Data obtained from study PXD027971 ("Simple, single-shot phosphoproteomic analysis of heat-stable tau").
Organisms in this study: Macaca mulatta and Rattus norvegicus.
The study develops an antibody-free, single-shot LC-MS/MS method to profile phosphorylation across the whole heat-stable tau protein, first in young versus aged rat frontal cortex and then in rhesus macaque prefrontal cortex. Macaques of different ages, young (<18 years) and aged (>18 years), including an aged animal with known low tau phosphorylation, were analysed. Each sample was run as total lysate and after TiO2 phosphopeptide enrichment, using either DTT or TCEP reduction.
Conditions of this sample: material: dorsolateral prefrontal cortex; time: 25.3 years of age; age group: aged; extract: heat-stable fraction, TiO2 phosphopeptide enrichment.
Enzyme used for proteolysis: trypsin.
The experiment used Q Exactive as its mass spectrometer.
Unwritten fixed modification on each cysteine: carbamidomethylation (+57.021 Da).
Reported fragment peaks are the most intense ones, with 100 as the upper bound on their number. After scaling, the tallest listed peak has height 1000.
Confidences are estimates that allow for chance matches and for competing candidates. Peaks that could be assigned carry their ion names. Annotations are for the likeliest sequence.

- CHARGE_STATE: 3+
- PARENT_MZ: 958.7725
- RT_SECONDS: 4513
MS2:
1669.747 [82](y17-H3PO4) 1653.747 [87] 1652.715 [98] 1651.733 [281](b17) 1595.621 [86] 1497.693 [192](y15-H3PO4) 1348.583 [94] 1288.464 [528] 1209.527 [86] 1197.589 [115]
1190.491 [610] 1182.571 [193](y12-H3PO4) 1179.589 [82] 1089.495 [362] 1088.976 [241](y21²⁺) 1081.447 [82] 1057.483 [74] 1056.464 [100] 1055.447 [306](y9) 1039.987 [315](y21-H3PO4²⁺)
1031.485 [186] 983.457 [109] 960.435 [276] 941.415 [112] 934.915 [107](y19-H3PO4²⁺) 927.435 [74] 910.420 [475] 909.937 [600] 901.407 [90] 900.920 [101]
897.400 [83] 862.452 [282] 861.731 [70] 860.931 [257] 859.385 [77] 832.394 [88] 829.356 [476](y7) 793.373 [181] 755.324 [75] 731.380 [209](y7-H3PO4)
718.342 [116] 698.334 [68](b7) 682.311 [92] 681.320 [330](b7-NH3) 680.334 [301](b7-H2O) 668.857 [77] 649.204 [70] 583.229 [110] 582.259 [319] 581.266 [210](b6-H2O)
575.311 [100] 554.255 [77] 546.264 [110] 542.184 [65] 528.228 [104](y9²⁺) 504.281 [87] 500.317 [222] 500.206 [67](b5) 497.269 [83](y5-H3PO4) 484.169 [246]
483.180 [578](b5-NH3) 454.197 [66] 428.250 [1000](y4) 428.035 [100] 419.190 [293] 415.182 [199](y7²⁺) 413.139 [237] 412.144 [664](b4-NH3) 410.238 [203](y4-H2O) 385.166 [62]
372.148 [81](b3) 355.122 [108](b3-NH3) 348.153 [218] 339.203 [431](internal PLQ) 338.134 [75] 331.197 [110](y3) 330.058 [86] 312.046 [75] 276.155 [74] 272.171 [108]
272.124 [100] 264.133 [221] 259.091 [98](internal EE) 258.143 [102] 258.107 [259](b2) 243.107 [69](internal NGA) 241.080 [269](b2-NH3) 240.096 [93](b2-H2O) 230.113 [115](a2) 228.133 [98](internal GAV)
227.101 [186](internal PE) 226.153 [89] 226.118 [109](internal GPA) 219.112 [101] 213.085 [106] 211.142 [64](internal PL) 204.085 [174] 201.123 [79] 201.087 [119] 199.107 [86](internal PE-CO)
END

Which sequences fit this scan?
QENGAVVPLQAGDGEEGPAPEPHS[Phospho]PPSK
Confidence in the match: very strong, 99%

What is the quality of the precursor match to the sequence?
The calculated m/z comes out at 958.7696, for an error of +3.1 ppm.

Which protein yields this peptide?
Proline rich transmembrane protein 2 (PRRT2, F6YBL7, Macaca mulatta), residues 179 to 206; the same sequence is also encoded elsewhere (other genes: 1).